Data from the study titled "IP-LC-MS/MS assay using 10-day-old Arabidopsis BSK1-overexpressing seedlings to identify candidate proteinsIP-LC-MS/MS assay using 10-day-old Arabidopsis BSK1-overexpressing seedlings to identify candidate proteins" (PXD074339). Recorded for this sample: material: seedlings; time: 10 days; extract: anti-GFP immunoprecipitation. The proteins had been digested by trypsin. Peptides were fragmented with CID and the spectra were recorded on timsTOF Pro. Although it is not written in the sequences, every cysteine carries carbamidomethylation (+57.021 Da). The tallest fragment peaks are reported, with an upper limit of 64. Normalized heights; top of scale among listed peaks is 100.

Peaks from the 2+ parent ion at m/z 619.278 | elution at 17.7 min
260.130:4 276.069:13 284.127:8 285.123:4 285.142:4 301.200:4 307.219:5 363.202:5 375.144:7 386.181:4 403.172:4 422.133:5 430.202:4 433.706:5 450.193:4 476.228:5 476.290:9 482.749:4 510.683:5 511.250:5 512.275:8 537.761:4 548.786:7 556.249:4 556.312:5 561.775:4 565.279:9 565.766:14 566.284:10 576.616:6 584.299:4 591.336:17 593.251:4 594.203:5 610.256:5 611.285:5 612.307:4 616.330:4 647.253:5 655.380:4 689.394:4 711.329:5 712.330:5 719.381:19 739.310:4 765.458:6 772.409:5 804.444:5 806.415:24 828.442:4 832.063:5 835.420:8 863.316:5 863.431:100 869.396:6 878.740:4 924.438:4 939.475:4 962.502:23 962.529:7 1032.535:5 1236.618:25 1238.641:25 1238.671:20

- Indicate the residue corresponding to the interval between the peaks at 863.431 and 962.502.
  The distance between the peaks is 99.071, which fits the residue mass of valine (V), 99.068.

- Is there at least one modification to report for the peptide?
  None to report.

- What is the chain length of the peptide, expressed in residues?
  11 amino acid residues.

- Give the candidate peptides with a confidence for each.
  DCVGSQDLTSR, probability 99%

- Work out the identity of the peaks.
  276.069 b2 | 363.202 y3 | 375.144 b3 | 476.290 y4 | 561.775 y10++ | 647.253 b6 | 719.381 y6 | 806.415 y7 | 863.431 y8 | 962.502 y9

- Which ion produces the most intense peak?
  The m/z 863.431 peak is y8, meaning the last 8 residues (GSQDLTSR), charge 1+.

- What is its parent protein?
  Ribonuclease 2 (RNS2, P42814), residues 218 to 228 (not unique: other genes encoding it, 2).